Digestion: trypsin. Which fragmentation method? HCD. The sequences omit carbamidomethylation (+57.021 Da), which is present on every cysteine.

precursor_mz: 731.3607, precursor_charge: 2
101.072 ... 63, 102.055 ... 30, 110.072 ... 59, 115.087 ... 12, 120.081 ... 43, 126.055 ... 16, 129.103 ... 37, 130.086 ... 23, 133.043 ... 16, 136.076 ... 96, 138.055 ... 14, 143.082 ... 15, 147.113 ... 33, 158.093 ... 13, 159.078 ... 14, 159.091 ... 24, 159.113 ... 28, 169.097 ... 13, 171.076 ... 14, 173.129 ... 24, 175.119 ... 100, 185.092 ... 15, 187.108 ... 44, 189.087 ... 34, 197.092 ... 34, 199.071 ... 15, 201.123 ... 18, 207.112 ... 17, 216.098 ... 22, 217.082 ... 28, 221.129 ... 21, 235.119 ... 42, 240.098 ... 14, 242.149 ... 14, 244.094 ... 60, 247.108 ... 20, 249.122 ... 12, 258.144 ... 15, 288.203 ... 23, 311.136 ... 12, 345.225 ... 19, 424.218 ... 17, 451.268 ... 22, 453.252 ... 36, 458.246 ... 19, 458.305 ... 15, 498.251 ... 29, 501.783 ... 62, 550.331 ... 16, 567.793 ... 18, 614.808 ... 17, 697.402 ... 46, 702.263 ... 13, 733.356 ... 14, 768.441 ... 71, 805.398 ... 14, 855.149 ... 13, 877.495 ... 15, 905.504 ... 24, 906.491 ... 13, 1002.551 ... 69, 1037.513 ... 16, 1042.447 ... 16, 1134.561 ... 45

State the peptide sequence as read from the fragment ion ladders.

The 2+ precursor ion, m/z 731.3607, has neutral mass 1460.707 Da.

y ladder from the C-terminus, baseline water + proton = 19.018:
y1 175.119: +156.101 = R
y2 288.203: +113.084 = L/I
y3 451.268: +163.065 = Y
y4 550.331: +99.063 = V
y5 697.402: +147.071 = F
y6 768.441: +71.039 = A
y7 905.504: +137.063 = H
y8 1002.551: +97.047 = P
Whole peptide (MH+) minus the last y ion: 459.16 = an open gap

Reading, N- to C-terminus: {459.16}PHAFVYLR (unresolved stretches are given as masses). I and L are not distinguished.

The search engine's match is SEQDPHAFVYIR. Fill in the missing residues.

- SEQD: calculated 459.160, observed 459.16
Total: 1460.705 Da calculated, 1460.707 Da from the precursor.

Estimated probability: 99%
Peak annotations:
  175.12 y1
  288.20 y2
  451.27 y3
  550.33 y4
  697.40 y5
  768.44 y6
  905.50 y7
  453.25 y7++
  1002.55 y8
  501.78 y8++
  217.08 b2
  158.09 y1-NH3
  614.81 y10-NH3++
  199.07 b2-H2O
  189.09 a2
  216.10 internal QD-CO
  235.12 internal PH
  244.09 internal QD
  101.07 Imm-Q
  102.06 Imm-E
  110.07 Imm-H
  120.08 Imm-F
  136.08 Imm-Y